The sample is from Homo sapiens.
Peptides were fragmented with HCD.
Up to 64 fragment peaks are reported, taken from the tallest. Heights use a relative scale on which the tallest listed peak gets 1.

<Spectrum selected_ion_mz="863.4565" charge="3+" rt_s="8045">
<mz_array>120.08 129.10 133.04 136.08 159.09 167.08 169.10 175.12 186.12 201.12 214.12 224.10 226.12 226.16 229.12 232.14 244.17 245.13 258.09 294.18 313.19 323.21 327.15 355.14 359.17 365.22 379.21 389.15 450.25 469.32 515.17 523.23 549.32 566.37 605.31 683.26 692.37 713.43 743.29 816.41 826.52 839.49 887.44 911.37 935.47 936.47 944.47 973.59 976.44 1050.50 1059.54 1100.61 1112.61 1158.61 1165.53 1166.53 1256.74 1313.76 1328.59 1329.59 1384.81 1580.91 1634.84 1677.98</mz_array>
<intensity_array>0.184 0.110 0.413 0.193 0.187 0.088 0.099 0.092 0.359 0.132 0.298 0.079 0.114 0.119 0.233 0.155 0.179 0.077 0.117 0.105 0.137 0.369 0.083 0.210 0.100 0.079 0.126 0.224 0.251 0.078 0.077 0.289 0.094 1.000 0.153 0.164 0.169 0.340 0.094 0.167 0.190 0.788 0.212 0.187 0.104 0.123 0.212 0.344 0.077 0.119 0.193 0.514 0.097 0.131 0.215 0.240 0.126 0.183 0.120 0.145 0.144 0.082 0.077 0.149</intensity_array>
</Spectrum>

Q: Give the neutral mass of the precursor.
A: 2587.348 Da, the result of (m/z minus 1.00728) times 3.

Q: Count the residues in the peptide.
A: 24 residues in total.

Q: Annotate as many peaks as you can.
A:
244.17  y2 +PK
469.32  y4 +PK
566.37  y5 +P
713.43  y6 +F
826.52  y7 +L
973.59  y8 +F
1256.74  y11 +PSV
1313.76  y12 +G
1384.81  y13 +A
1580.91  y15 +PV
1677.98  y16 +P
839.49  y16 2+
1100.61  y21 2+
229.12  b2 +VE
389.15  b3 +C[Carbamidomethyl]
743.29  b6 +PPC[Carbamidomethyl]
911.37  b8 +PA
129.10  y1-H2O
226.16  y2-H2O
201.12  a2
169.10  internal-PA
226.12  internal-AGP
245.13  internal-FP
258.09  internal-C[Carbamidomethyl]P
294.18  internal-PPV
323.21  internal-PPK
355.14  internal-C[Carbamidomethyl]PP
365.22  internal-APPV
515.17  internal-C[Carbamidomethyl]PPC[Carbamidomethyl]
523.23  internal-PPC[Carbamidomethyl]PA
120.08  immonium F
133.04  immonium C(cam)

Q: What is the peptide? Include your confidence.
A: {"VEC[Carbamidomethyl]PPC[Carbamidomethyl]PAPPVAGPSVFLFPPKPK": "99%"}

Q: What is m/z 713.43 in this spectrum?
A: The peak at m/z 713.43 is assigned to y6, which represents the last 6 residues (FPPKPK), charge 1+.